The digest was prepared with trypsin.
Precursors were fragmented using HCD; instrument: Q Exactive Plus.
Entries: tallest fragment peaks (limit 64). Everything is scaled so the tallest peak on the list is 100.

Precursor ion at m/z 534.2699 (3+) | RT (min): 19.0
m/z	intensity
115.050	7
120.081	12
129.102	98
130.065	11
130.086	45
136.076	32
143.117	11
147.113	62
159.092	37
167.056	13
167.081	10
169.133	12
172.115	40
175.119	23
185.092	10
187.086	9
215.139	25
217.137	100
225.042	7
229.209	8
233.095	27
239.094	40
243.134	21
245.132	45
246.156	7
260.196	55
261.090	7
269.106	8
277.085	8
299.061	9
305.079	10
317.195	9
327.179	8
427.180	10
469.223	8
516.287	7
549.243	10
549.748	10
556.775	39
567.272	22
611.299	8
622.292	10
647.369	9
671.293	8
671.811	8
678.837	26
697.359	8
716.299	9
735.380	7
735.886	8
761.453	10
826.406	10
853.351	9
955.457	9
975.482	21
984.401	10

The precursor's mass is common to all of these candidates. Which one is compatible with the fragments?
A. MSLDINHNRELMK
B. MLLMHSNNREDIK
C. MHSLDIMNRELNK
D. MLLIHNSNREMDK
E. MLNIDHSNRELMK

B, which is MLLMHSNNREDIK. The number of matched b and y ions is 2 for A, 8 for B, 4 for C, 5 for D and 4 for E.

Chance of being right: 99%
Peak assignments: 147.113 (y1), 260.196 (y2), 975.482 (y8), 556.775 (y9^2+), 622.292 (y10^2+), 678.837 (y11^2+), 735.380 (y12^2+), 245.132 (b2), 129.102 (y1-H2O), 130.086 (y1-NH3), 217.137 (a2), 469.223 (internal LMHS), 735.886 (y12^2+ M+1)